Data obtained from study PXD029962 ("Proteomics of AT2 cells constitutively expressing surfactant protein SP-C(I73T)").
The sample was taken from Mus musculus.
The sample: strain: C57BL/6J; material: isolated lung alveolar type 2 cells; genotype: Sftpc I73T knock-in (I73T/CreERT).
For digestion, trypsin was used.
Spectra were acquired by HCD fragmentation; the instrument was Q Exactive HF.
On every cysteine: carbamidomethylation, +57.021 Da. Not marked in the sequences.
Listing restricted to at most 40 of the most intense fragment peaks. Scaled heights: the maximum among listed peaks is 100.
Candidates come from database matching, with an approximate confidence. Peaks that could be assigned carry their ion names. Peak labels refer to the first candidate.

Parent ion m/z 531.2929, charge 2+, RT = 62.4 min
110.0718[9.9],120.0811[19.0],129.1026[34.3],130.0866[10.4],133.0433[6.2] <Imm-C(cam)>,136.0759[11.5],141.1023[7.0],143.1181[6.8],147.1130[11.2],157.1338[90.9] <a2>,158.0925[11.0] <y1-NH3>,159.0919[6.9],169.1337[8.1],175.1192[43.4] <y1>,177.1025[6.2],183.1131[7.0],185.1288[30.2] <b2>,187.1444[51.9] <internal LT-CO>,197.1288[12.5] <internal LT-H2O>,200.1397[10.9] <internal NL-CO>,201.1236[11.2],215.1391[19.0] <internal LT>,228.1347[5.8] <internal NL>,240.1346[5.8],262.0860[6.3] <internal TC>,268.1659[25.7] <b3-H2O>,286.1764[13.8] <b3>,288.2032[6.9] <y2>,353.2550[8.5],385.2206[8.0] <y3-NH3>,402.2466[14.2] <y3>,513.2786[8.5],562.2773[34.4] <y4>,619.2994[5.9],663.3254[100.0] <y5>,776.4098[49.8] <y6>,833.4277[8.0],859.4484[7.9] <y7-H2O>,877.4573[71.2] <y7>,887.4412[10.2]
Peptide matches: {"ALTLTCNLR": "very high"}
Modifications: only the fixed ones; Molecular formula: C44H80N14O14S; Calculated mass: 1060.5699 Da; Mass error: +1.3 ppm; Share of listed intensity explained: 76%; Bonds covered: 7 of 8; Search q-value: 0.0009; Organism: Mus musculus; Neutral mass: 1060.571 Da